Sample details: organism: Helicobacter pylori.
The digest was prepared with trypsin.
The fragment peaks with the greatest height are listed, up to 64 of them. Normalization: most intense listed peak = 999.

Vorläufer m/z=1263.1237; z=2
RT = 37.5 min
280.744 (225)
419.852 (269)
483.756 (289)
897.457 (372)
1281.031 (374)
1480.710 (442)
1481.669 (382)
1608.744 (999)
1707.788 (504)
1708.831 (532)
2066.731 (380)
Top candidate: QSVYLQVVQQYYEYFNNLAR
Estimated confidence: weak
Competing matches: n/a
Peak assignments:
280.744 (225) [?]
419.852 (269) [?]
483.756 (289) [?]
897.457 (372) [y7+]
1281.031 (374) [?]
1480.710 (442) [y11+]
1481.669 (382) [?]
1608.744 (999) [y12+]
1707.788 (504) [y13+]
1708.831 (532) [?]
2066.731 (380) [?]